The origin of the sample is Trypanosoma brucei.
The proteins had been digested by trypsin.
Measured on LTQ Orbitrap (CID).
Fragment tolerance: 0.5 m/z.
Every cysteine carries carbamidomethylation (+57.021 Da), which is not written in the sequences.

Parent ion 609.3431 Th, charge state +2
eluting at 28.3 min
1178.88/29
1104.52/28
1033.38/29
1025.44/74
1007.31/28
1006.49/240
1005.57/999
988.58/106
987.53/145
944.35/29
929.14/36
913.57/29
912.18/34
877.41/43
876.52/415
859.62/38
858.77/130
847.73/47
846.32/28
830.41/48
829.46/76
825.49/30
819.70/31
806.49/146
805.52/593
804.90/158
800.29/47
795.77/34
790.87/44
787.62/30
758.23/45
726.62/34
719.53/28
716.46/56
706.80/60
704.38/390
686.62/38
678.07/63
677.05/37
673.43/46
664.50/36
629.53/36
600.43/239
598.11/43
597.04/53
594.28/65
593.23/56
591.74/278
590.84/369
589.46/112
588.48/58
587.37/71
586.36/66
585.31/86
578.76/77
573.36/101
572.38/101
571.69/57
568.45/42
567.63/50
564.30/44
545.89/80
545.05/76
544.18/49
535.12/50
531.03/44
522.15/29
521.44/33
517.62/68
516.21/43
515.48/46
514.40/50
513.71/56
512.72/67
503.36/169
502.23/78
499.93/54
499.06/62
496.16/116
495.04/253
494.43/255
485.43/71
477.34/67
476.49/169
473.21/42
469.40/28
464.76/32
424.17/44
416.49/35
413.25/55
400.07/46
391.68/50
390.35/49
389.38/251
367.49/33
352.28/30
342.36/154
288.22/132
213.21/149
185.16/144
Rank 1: IVEATDSLTLR [99%]
PTMs: none
Mass error: +4.4 ppm
Explained intensity: 51%
Backbone bonds with an ion: 8 of 10
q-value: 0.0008
Organism: Trypanosoma brucei
Measured neutral mass: 1216.672 Da
Order taken from the database: I1-V2, L10-R11
Peak labels: 288.22: y2 +LR, 389.38: y3 +T, 589.46: y5 +SL, 704.38: y6 +D, 805.52: y7 +T, 876.52: y8 +A, 1005.57: y9 +E, 503.36: y9^2+, 213.21: b2 +IV, 342.36: b3 +E, 413.25: b4 +A, 514.40: b5 +T, 716.46: b7 +DS, 829.46: b8 +L, 572.38: y5-NH3, 987.53: y9-H2O, 494.43: y9-H2O^2+, 185.16: a2, 600.43: prec-H2O^2+, 390.35: y3 isotope, 806.49: y7 isotope, 830.41: b8 isotope, 877.41: y8 isotope, 1006.49: y9 isotope